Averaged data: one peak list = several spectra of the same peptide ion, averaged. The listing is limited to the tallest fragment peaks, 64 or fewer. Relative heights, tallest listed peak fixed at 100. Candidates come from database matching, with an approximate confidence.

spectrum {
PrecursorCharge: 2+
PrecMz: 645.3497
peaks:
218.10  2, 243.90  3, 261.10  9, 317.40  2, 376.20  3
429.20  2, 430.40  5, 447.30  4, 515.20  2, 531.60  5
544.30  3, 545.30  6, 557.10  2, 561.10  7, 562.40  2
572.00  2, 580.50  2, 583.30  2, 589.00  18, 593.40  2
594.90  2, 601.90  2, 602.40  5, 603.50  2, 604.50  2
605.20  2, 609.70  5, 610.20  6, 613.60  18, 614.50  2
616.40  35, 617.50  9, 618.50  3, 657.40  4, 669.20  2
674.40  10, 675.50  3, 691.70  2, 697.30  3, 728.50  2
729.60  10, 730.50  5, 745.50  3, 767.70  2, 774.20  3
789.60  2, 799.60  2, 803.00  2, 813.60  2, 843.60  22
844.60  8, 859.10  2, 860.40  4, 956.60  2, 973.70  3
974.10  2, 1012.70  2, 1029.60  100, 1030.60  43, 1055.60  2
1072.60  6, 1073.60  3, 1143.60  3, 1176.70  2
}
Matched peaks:
  218.10 y2
  317.40 y3
  430.40 y4
  545.30 y5
  616.40 y6
  729.60 y7
  843.60 y8
  1029.60 y9
  589.00 y10(2+)
  261.10 b2
  447.30 b3
  561.10 b4
  674.40 b5
  745.50 b6
  860.40 b7
  973.70 b8
  1072.60 b9
  1143.60 b10
  429.20 b3-H2O
  544.30 b4-NH3
  657.40 b5-NH3
  728.50 b6-NH3
  1055.60 b9-NH3
  617.50 y6 M+1
  675.50 b5 M+1
  730.50 y7 M+1
  844.60 y8 M+1
  1030.60 y9 M+1
  1073.60 b9 M+1
Best match: IM[+15.9949]WNIADLVAK (99%)
Monoisotopic mass: 1288.6849 Da; Intensity explained: 76%; Source protein: Glutathione reductase (pgr1, P78965); Residues: 56-66; Organism: Schizosaccharomyces pombe; Order not fixed by the main ion series: none

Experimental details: Source species: Schizosaccharomyces pombe. Fragmentation type: CID. Fragment masses are of low resolution, good to about 0.5 m/z.